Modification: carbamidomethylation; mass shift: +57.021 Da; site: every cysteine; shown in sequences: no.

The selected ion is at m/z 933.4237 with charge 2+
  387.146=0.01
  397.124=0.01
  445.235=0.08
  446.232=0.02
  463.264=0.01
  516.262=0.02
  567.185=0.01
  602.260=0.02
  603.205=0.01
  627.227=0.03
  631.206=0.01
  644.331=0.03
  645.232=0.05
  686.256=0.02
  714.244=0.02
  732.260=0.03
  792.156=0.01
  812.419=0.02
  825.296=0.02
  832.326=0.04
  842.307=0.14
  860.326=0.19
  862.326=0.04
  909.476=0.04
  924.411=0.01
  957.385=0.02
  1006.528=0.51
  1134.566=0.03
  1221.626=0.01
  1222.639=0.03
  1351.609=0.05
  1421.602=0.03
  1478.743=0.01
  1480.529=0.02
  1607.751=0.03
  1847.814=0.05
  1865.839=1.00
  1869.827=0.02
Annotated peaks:
ion	m/z
internal-EEQ	387.15
y5	445.24
y10-H2O++	446.23
b5-H2O	627.23
y7	644.33
b5	645.23
b6-H2O	714.24
b6	732.26
y9	812.42
a7	832.33
b7-H2O	842.31
b7	860.33
y10	909.48
p-H2O++	924.41
b8	957.39
y11	1006.53
y12	1134.57
y13	1221.63
b13	1421.60
y15	1478.74
y16	1607.75
p	1865.84
Peptide call: EEEQESQPPPAQAPSGGK, 0.99
Mods: none
Formula: C77H120N22O32
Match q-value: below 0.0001
From protein: Eukaryotic translation initiation factor 3 subunit A (TIF32, A0A9W4UKF9)
Protein's organism: Periconia digitata
Observed mass: 1864.833 Da

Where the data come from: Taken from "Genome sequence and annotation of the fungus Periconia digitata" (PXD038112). In terms of species, the sample is from Periconia digitata. Proteomic data were generated to support genome annotation of the fungus Periconia digitata, grown in several liquid media. Mycelium proteins were extracted sequentially with different buffers and analysed by LC-MS/MS. Recorded for this sample: strain: Y3 (CNCM I-4278); material: mycelium. Proteolysis was carried out with trypsin. MS instrument: timsTOF Pro.